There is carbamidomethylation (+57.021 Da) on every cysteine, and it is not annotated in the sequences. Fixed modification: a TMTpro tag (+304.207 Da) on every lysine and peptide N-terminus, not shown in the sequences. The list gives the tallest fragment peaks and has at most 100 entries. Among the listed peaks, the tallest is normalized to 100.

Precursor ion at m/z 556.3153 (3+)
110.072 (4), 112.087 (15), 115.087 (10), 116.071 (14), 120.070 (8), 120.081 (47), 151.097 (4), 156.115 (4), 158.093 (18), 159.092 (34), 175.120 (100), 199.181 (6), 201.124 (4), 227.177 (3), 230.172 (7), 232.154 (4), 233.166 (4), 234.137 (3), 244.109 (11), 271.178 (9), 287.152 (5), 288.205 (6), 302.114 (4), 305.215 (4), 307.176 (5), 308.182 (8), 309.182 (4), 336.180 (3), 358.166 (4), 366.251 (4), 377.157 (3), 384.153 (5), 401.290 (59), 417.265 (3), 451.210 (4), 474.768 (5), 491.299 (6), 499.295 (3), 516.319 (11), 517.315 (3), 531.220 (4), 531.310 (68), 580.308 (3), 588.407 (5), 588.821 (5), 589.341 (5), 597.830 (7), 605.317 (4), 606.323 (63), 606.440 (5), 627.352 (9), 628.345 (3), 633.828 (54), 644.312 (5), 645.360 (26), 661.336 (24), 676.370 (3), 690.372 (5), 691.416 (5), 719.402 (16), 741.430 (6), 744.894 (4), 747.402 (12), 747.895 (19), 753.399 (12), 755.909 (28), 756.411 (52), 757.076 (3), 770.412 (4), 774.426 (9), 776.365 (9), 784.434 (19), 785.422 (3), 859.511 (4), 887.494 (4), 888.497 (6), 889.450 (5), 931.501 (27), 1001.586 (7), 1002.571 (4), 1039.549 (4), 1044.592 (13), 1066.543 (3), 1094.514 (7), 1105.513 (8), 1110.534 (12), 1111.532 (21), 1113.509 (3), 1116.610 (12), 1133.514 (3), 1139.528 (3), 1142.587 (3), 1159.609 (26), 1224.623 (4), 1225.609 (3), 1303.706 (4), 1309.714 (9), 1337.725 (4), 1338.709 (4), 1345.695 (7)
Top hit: WDLFREDLLR
Assignment confidence: secure
Close rivals: nothing close
PTMs: only the fixed ones
Precursor mass error: +4.6 ppm
Explained intensity: 57%
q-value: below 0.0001
Source protein: Protein O-glucosyltransferase 1 (Poglut1, Q8BYB9)
Protein positions: 184-193
Precursor neutral mass: 1665.924 Da
Matched peaks: y1 175.120, y2 288.205, y3 401.290, y4 516.319, y5 645.360, y7^2 474.768, y8^2 531.310, y9^2 588.821, b1 491.299, b2 606.323, b3 719.402, b7^2 633.828, b8^2 690.372, y1-NH3 158.093, y2-NH3 271.178, y4-NH3 499.295, y5-H2O 627.352, y6-NH3 784.434, y7-NH3 931.501, y8-NH3 1044.592, y9-NH3 1159.609, y9-NH3^2 580.308, a3 691.416, internal LL-CO 199.181, internal LL 227.177, internal LFR 417.265, imm. R-NH3 112.087, imm. F 120.081, imm. W 159.092, tag ion 305.215

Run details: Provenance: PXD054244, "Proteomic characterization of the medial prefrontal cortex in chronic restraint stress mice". The biological source of the sample is Mus musculus. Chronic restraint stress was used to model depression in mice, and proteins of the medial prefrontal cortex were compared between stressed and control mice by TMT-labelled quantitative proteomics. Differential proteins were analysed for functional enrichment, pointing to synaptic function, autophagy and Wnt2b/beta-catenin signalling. Conditions of this sample: material: medial prefrontal cortex. Peptides were produced with trypsin as the protease. Note that the instrument was Orbitrap Fusion Lumos.